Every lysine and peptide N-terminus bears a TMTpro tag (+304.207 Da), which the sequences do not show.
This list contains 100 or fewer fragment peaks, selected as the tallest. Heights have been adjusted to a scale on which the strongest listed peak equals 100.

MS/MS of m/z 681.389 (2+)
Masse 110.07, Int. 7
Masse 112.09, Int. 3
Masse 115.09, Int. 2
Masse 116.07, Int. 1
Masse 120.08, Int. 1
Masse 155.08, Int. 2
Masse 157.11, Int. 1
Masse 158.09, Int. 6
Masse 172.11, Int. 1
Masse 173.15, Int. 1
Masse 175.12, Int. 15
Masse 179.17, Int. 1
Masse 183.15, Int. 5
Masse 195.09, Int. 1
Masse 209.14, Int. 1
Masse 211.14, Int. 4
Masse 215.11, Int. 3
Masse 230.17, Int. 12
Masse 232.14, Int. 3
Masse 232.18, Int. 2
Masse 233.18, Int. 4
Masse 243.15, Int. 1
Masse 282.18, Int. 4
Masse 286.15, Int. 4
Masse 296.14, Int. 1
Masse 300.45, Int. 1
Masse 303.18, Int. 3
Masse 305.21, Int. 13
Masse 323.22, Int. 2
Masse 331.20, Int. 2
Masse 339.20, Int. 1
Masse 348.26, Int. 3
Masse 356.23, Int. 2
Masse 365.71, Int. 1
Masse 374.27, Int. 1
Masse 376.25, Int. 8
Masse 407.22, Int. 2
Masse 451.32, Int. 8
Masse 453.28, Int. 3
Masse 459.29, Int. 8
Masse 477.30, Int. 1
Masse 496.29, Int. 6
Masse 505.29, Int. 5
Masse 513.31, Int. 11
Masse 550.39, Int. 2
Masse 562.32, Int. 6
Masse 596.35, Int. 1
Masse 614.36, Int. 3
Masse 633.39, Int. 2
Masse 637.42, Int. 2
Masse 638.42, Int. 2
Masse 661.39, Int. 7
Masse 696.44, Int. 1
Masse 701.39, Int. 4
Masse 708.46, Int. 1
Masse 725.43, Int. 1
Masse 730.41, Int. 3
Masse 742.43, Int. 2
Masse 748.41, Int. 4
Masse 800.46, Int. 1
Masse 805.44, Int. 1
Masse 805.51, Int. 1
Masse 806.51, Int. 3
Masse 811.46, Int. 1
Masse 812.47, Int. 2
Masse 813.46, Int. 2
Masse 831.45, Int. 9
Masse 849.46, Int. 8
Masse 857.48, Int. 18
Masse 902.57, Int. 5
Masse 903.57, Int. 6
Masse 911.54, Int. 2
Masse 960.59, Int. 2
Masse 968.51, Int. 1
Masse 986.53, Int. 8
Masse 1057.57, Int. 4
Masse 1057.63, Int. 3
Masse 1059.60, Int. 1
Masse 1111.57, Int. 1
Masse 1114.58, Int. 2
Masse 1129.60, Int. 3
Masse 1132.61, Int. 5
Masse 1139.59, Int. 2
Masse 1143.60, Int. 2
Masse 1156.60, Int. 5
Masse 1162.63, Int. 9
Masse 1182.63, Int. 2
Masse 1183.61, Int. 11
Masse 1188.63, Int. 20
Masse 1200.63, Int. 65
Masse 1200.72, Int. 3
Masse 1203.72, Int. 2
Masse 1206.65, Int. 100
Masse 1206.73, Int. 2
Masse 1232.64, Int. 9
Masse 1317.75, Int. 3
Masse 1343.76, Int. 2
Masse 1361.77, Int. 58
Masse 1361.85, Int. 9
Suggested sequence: AEGVSTPLAGR
Probability: 99%
Neutral mass: 1360.763 Da; Order not fixed by the main ion series: P7-L8
What each peak is: 175.12 [y1]; 232.14 [y2]; 303.18 [y3]; 513.31 [y5]; 614.36 [y6]; 701.39 [y7]; 800.46 [y8]; 857.48 [y9]; 986.53 [y10]; 376.25 [b1]; 505.29 [b2]; 562.32 [b3]; 661.39 [b4]; 748.41 [b5]; 849.46 [b6]; 1059.60 [b8]; 157.11 [y1-18]; 158.09 [y1-17]; 215.11 [y2-17]; 286.15 [y3-17]; 496.29 [y5-17]; 596.35 [y6-18]; 968.51 [y10-18]; 730.41 [b5-18]; 831.45 [b6-18]; 348.26 [a1]; 477.30 [a2]; 633.39 [a4]; 1361.77 [prec]; 282.18 [PLA internal]; 339.20 [PLAG internal]; 112.09 [Imm-R-17]; 305.21 [cleaved tag]

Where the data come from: Sample: Homo sapiens. The proteins had been digested by trypsin. The spectra were recorded on Q Exactive HF-X. Charge deconvolution was applied to those fragments whose charge was readable.